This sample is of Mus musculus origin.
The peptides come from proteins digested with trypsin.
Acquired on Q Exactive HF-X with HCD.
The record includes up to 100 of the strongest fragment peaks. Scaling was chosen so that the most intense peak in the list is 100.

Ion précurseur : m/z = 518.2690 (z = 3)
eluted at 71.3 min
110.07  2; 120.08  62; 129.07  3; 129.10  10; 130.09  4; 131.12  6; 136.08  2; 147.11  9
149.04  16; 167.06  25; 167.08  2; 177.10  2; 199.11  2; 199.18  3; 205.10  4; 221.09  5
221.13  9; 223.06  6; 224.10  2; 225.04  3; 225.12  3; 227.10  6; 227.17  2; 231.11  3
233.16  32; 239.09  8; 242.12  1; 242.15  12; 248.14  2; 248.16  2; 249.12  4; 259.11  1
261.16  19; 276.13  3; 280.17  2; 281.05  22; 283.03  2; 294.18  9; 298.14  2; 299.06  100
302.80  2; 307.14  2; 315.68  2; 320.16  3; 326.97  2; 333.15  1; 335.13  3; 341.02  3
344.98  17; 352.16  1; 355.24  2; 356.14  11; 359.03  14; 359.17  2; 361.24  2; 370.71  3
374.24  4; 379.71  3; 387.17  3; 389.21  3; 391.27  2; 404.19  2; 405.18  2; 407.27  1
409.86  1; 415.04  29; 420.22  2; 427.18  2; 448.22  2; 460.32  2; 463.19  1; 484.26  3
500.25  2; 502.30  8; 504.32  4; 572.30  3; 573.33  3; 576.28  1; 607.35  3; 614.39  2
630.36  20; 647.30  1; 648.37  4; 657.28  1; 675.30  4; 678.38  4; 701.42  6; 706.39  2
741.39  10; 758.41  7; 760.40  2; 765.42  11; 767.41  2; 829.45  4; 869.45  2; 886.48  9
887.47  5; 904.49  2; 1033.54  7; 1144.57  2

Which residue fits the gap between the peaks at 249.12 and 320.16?
That is a gap of 71.04, so it matches alanine (A) (residue mass 71.04).

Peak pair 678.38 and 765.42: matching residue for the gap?
The spacing of 87.04 matches serine (S), whose residue mass is 87.03.

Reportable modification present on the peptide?
Yes, it bears oxidation on M10.

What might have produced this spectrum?
TFAPEEISAM(ox)VLTK [firm]

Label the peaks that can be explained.
y1 at 147.11 | y2 at 248.16 | y3 at 361.24 | y4 at 460.32 | y5 at 607.35 | y6 at 678.38 | y7 at 765.42 | b2 at 249.12 | b3 at 320.16 | b6 at 675.30 | y1-H2O at 129.10 | y1-NH3 at 130.09 | y6-CH4SO at 614.39 | y7-CH4SO at 701.42 | b2-H2O at 231.11 | b6-H2O at 657.28 | a2 at 221.13 | a6 at 647.30 | Imm-F at 120.08

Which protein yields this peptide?
Endoplasmic reticulum chaperone BiP (Hspa5, P20029), residues 140 to 153.

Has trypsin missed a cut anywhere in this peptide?
No missed cleavages.

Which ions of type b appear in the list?
b2, b3 and b6.